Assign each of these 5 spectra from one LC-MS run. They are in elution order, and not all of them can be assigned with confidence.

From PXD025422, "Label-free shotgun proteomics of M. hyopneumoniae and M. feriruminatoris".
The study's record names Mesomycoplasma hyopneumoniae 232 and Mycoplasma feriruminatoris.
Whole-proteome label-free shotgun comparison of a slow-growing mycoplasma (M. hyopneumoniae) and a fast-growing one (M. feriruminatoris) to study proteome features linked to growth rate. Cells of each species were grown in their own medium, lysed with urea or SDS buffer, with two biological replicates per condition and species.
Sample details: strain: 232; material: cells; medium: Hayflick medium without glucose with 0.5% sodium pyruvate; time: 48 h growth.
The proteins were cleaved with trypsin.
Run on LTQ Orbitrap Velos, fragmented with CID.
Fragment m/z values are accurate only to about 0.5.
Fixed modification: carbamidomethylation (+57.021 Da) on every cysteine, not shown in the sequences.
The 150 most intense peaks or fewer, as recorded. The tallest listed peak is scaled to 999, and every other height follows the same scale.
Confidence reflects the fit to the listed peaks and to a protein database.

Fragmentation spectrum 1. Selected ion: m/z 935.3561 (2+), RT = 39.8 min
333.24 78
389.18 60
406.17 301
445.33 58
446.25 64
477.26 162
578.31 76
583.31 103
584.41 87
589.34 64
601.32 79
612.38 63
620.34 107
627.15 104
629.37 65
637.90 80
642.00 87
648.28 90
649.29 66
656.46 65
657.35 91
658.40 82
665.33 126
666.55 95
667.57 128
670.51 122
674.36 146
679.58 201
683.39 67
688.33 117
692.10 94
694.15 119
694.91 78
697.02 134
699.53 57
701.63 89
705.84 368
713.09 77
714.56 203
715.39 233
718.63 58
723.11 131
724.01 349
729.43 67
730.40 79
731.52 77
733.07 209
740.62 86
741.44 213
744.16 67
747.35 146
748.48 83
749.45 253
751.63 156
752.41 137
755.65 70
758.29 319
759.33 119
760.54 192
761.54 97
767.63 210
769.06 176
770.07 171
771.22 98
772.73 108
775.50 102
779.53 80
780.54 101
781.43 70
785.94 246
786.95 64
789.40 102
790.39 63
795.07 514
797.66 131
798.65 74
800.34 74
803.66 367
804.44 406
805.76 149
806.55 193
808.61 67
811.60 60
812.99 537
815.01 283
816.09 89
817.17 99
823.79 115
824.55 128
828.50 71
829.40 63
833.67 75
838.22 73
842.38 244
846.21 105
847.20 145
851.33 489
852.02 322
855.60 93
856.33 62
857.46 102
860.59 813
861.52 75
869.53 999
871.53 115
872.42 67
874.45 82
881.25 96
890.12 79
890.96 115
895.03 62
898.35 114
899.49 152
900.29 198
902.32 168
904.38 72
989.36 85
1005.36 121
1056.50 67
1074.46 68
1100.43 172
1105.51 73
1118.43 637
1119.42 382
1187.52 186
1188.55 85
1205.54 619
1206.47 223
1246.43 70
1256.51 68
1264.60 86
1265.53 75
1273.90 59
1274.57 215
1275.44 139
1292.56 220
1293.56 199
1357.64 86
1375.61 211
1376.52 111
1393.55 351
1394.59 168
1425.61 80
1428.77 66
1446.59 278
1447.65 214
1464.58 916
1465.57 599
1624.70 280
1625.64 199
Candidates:
1. SLDECCHSESSTACLN, 0.99
PTMs: only the fixed ones
Formula: C70H112N22O32S3
Calculated mass: 1868.6975 Da
Precursor error: +0.1 ppm
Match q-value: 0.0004
Protein: Vitamin D-binding protein (GC, Q3MHN5)
Residues: 370-385
Assigned peaks:
- y3-NH3, 389.18
- y3, 406.17
- b4, 445.33
- y4, 477.26
- y5, 578.31
- y6-NH3, 648.28
- y6, 665.33
- b6-H2O, 747.35
- b6-H2O+i, 748.48
- y7, 752.41
- b14^2, 812.99
- b15^2, 869.53
- a7, 874.45
- b7, 902.32
- b8, 989.36
- b9-H2O, 1100.43
- y10, 1105.51
- b9, 1118.43
- b9+i, 1119.42
- b10-H2O, 1187.52
- b10-H2O+i, 1188.55
- b10, 1205.54
- b10+i, 1206.47
- b11-H2O, 1274.57
- b11-H2O+i, 1275.44
- b11, 1292.56
- b11+i, 1293.56
- b12-H2O, 1375.61
- b12-H2O+i, 1376.52
- b12, 1393.55
- b12+i, 1394.59
- y12, 1425.61
- b13-H2O, 1446.59
- b13-H2O+i, 1447.65
- b13, 1464.58
- b13+i, 1465.57
- b14, 1624.70
- b14+i, 1625.64

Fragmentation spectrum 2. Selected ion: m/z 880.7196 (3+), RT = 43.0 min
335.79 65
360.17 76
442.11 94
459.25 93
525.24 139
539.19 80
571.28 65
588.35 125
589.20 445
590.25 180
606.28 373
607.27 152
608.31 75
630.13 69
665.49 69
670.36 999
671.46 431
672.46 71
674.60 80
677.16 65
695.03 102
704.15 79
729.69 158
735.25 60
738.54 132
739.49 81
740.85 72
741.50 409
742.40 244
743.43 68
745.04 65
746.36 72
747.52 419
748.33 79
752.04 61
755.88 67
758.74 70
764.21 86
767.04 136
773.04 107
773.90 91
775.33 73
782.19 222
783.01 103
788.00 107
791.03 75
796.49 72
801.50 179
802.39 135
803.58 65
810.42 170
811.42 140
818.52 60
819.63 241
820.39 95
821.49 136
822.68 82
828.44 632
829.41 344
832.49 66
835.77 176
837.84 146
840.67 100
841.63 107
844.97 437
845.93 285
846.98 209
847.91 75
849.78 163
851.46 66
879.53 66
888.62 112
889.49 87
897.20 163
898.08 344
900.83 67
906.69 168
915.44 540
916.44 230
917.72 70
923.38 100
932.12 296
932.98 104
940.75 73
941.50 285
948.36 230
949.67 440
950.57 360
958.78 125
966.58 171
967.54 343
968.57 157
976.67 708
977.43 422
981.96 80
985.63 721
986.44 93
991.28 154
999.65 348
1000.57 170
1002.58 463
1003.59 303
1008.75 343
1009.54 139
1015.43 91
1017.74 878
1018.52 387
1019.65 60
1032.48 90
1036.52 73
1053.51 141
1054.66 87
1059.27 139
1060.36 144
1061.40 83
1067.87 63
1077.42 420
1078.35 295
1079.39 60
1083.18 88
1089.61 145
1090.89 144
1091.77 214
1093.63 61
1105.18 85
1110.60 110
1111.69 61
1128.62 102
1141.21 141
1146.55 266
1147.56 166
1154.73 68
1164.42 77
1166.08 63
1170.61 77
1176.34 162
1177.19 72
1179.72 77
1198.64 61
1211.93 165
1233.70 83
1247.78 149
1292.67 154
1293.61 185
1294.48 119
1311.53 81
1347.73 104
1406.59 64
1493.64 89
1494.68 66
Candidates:
1. Q[+0.9840]AMQM[+15.9949]PNMESQNSGSSSSAPAAAAAAK, 0.50
2. QAMQM[+15.9949]PN[+0.9840]MESQNSGSSSSAPAAAAAAK, 0.10
3. QAMQM[+15.9949]PNMESQN[+0.9840]SGSSSSAPAAAAAAK, 0.10
4. QAMQM[+15.9949]PNMESQ[+0.9840]NSGSSSSAPAAAAAAK, 0.05
The doubt is over which residue is modified.
Assigned peaks, assuming the first:
- y8^2, 335.79
- y4, 360.17
- b5-H2O, 589.20
- y8, 670.36
- y8+i, 671.46
- y16^2, 674.60
- y17^2, 738.54
- y9, 741.50
- y9+i, 742.40
- y18^2, 782.19
- y10-H2O, 810.42
- y10, 828.44
- y10+i, 829.41
- b17-H2O^2, 898.08
- y11, 915.44
- y11+i, 916.44
- b18-H2O^2, 941.50
- y12, 1002.58
- y12+i, 1003.59
- y22^2, 1017.74
- b9-H2O, 1060.36
- y13, 1089.61
- b23^2, 1141.21
- y14, 1146.55
- y14+i, 1147.56
- y15, 1233.70
- y16, 1347.73

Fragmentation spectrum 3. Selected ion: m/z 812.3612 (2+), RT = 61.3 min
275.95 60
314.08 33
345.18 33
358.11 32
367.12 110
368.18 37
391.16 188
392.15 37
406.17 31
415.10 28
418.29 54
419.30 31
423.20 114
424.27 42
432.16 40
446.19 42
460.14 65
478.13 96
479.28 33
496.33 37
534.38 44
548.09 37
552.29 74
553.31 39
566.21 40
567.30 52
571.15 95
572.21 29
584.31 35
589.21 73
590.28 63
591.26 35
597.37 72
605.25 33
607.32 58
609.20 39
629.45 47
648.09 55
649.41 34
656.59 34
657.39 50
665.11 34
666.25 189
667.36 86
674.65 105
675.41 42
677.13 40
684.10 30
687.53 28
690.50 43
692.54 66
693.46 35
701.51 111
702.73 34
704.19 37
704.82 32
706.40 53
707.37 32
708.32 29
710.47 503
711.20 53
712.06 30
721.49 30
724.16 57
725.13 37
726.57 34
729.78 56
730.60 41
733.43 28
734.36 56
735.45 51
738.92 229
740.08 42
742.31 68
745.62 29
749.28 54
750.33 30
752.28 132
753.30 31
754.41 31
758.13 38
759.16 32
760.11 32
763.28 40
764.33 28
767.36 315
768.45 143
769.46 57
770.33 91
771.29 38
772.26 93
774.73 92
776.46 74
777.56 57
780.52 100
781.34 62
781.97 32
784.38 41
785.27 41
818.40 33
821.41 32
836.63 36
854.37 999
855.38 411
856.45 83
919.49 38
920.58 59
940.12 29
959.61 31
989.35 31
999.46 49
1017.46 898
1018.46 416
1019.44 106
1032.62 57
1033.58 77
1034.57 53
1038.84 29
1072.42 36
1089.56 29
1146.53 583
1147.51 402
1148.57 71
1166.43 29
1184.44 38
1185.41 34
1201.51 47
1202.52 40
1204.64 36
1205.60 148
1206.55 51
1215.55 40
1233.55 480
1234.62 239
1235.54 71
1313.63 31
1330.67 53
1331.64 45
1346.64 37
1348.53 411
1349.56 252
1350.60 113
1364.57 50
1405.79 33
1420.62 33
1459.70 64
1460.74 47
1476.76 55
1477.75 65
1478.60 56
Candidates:
1. FGAN[+0.9840]SEYSTNEYIK, 0.99
PTMs: deamidation on N4
Formula: C72H102N16O27
Calculated mass: 1622.7100 Da
Precursor error: -1.3 ppm
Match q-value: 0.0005
Protein: Lon protease (lon, Q600B5)
Residues: 216-229
Assigned peaks:
- b4, 391.16
- b4+i, 392.15
- y3-NH3, 406.17
- y3, 423.20
- y3+i, 424.27
- b5-H2O, 460.14
- b5, 478.13
- b5+i, 479.28
- y4, 552.29
- b6-H2O, 589.21
- y5, 666.25
- y5+i, 667.36
- y11^2, 674.65
- y12-H2O^2, 701.51
- y12^2, 710.47
- y13^2, 738.92
- b7-H2O, 752.28
- y6, 767.36
- y6+i, 768.45
- b7, 770.33
- b7+i, 771.29
- y7, 854.37
- y7+i, 855.38
- y8-H2O, 999.46
- y8, 1017.46
- y8+i, 1018.46
- b10, 1072.42
- y9, 1146.53
- y9+i, 1147.51
- b11-NH3, 1184.44
- b11-NH3+i, 1185.41
- b11, 1201.51
- b11+i, 1202.52
- y10-H2O, 1215.55
- y10, 1233.55
- y10+i, 1234.62
- y11, 1348.53
- y11+i, 1349.56
- b12, 1364.57

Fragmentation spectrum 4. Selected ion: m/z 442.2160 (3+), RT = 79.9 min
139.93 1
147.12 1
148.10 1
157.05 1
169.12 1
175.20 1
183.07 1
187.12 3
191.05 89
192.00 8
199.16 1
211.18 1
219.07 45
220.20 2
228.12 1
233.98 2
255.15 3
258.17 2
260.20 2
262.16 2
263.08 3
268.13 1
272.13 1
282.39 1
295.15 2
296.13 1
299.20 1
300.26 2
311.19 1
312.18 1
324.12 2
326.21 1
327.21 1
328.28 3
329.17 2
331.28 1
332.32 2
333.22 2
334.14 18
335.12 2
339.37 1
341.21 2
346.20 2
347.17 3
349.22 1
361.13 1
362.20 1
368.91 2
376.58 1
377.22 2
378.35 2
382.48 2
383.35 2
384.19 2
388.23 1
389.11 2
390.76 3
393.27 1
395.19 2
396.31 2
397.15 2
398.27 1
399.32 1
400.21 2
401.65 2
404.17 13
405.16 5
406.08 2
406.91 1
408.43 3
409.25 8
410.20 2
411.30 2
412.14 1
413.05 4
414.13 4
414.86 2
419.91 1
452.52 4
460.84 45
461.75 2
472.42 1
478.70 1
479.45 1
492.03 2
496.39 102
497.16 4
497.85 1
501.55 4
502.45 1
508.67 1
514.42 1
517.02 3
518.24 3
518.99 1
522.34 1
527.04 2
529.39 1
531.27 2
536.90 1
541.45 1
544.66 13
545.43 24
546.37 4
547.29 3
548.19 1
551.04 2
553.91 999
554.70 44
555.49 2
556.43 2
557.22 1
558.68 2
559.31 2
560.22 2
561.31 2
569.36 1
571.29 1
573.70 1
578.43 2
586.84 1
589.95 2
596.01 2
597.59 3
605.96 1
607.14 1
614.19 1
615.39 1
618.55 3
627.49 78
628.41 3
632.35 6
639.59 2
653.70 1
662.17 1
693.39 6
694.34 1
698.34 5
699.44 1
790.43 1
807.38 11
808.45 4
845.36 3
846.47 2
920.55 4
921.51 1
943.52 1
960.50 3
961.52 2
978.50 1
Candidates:
1. AFDALNFHFDK, 0.99
PTMs: none
Formula: C63H85N15O17
Calculated mass: 1323.6248 Da
Precursor error: +1.0 ppm
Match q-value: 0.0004
Protein: Lppt protein (mhp384, Q600S0)
Residues: 84-94
Assigned peaks:
- a2, 191.05
- b2, 219.07
- y7^2, 460.84
- y8^2, 496.39
- y9^2, 553.91
- y10^2, 627.49

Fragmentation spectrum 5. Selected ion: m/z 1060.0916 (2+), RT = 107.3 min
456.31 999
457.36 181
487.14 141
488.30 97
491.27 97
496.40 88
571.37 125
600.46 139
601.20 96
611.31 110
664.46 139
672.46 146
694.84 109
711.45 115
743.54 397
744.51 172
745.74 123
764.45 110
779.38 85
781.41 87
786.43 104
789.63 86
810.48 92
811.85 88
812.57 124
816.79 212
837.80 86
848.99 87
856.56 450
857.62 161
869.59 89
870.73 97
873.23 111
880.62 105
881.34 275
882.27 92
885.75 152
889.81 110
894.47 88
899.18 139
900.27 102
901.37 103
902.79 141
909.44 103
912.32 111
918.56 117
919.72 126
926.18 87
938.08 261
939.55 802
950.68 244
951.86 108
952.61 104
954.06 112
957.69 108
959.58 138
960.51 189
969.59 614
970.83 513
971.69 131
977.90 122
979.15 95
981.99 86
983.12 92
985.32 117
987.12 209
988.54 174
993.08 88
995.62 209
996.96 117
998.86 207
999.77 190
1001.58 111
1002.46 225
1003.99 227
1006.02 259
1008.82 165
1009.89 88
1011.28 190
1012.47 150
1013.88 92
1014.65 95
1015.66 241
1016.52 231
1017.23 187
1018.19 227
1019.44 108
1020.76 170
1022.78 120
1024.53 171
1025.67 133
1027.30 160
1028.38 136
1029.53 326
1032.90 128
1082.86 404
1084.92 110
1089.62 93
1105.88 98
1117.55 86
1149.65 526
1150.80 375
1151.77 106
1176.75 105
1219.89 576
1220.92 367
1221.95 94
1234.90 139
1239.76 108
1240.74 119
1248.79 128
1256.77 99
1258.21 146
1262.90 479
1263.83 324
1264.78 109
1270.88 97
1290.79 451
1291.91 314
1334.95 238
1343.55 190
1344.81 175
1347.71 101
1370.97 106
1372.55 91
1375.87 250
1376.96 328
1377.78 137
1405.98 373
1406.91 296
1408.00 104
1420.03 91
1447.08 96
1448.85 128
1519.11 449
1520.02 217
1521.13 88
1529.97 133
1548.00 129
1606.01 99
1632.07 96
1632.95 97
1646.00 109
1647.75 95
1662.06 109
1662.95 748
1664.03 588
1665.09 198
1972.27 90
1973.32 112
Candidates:
1. DELEILDAHILIATDPVLK picked at isotope +1, 0.99
PTMs: none
Formula: C96H160N22O31
Calculated mass: 2117.1620 Da
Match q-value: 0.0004
Protein: Phosphoenolpyruvate-protein phosphotransferase (ptsI, Q600I5)
Residues: 72-90
Assigned peaks:
- y4, 456.31
- y4+i, 457.36
- b4, 487.14
- y5, 571.37
- b5, 600.46
- y6, 672.46
- y7, 743.54
- y7+i, 744.51
- b7-H2O, 810.48
- y15^2, 816.79
- y8, 856.56
- y8+i, 857.62
- y9, 969.59
- y10, 1082.86
- b10, 1149.65
- b10+i, 1150.80
- y11, 1219.89
- y11+i, 1220.92
- b11, 1262.90
- b11+i, 1263.83
- y12, 1290.79
- y12+i, 1291.91
- b12, 1375.87
- y13, 1405.98
- y13+i, 1406.91
- y14, 1519.11
- y14+i, 1520.02
- b14-H2O, 1529.97
- b14, 1548.00
- y15, 1632.07
- y15+i, 1632.95
- b15, 1662.95
- b15+i, 1664.03
- b18, 1972.27
- b18+i, 1973.32